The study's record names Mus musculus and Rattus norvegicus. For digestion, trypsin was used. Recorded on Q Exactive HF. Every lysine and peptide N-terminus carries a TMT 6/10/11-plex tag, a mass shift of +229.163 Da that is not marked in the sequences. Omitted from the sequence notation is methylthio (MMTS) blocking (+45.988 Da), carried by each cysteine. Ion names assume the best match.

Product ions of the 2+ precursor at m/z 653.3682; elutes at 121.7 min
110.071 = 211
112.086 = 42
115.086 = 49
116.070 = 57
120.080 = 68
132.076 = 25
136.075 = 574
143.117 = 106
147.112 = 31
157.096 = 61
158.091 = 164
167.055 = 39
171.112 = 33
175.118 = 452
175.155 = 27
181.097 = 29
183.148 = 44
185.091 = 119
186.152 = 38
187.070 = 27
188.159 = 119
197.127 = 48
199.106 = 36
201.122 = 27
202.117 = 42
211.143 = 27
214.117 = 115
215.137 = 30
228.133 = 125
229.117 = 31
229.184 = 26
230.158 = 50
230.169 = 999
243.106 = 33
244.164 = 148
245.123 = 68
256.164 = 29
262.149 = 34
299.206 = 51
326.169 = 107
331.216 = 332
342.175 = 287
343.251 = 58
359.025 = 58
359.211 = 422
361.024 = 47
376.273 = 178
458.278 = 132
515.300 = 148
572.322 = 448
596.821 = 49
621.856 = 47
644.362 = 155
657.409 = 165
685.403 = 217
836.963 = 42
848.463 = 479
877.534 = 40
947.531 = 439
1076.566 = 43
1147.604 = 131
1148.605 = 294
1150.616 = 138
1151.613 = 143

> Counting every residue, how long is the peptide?
Its length is 10 residues.

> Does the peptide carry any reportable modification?
None.

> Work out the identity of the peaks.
{"112.086": "immonium R-NH3", "136.075": "immonium Y", "143.117": "internal GL-CO", "157.096": "internal VG", "158.091": "y1-NH3", "171.112": "internal GL", "175.118": "y1", "185.091": "internal PS", "197.127": "internal VP", "214.117": "internal VGG", "228.133": "internal GGL", "230.169": "tag ion", "245.123": "y2-NH3", "262.149": "y2", "331.216": "a1", "342.175": "y3-NH3", "359.211": "b1", "458.278": "b2", "515.300": "b3", "572.322": "b4", "644.362": "parent-H2O(2+)", "657.409": "a5", "685.403": "b5", "848.463": "b6", "947.531": "b7"}

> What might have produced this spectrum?
1. EVGGLYVPSR [high]

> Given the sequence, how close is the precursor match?
A theoretical m/z of 653.3718 puts the error at -5.6 ppm.